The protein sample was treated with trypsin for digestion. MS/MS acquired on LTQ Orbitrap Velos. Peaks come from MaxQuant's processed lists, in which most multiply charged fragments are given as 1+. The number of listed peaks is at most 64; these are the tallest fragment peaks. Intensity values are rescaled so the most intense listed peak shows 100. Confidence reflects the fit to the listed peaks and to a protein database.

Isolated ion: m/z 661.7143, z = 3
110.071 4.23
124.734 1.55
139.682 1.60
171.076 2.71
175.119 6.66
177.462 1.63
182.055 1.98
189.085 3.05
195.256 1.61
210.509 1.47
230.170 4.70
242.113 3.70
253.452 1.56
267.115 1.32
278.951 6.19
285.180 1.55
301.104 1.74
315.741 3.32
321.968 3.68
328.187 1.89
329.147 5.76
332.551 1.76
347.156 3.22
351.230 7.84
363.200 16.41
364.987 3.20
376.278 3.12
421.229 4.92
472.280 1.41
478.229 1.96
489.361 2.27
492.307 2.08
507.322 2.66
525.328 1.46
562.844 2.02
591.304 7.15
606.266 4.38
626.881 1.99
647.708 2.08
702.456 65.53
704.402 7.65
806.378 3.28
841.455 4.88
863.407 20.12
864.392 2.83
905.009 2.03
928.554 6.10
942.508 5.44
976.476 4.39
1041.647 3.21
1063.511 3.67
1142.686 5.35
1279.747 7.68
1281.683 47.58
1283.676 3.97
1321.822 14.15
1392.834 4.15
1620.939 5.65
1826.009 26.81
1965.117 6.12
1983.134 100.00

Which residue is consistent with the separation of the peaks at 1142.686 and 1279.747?
The gap amounts to 137.061; the matching residue is histidine (H) at residue mass 137.059.

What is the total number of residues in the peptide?
The peptide is 13 residues long.

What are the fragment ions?
175.119 -> y1 +R, 363.200 -> y3 +ST, 478.229 -> y4 +D, 591.304 -> y5 +I, 704.402 -> y6 +L, 841.455 -> y7 +H, 421.229 -> y7 2+, 942.508 -> y8 +T, 1281.683 -> y11 +PEI, 702.456 -> b2 +(tmt)-K(tmt)D, 928.554 -> b4 +PE, 1041.647 -> b5 +I, 1142.686 -> b6 +T, 1279.747 -> b7 +H, 1392.834 -> b8 +L, 1620.939 -> b10 +ID, 905.009 -> b12 2+ +ST, 562.844 -> b6-H2O 2+, 1983.134 -> precursor, 110.071 -> immonium H, 230.170 -> cleaved tag

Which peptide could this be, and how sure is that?
(tmt)-K(tmt)DPEITHLIDSTR, confident

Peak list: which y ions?
y1, y3, y4, y5, y6, y7, y8 and y11.

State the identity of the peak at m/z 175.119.
The ion y1 accounts for m/z 175.119: the last residue (R), charge 1+.